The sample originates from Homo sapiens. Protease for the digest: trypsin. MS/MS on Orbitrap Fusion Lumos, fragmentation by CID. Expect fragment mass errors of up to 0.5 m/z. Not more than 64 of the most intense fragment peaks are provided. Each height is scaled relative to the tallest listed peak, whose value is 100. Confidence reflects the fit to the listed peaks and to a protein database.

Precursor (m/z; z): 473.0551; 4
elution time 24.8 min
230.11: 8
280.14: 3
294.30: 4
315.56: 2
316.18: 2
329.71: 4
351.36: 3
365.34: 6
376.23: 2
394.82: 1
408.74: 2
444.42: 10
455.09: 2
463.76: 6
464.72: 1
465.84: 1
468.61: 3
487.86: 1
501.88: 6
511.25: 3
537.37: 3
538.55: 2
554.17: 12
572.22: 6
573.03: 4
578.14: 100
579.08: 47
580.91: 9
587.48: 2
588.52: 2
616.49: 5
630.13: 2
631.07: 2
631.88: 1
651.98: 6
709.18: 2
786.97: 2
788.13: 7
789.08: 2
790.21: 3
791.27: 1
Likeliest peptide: (tmt)-K(tmt)AASGEGK(tmt)PK(tmt) - 99%
Mods: a TMT 6/10/11-plex tag on the N-terminus, a TMT 6/10/11-plex tag on K1, a TMT 6/10/11-plex tag on K8 and a TMT 6/10/11-plex tag on K10 | Formula: C73[13C]16H153N17[15N]4O22 | Calculated mass: 1888.1917 Da | Matched intensity: 19% | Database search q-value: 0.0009 | Precursor neutral mass: 1888.191 Da | Residues the ladder does not order: G5-E6, G7-P9
Fragment annotation: 444.42: y4 2+ | 580.91: y7 2+ | 501.88: b6 2+ | 651.98: y9 2+ | 365.34: b3 2+ | 616.49: y8 2+ | 329.71: b2 2+ | 294.30: b1 2+ | 537.37: y6 2+ | 408.74: b4 2+ | 376.23: y1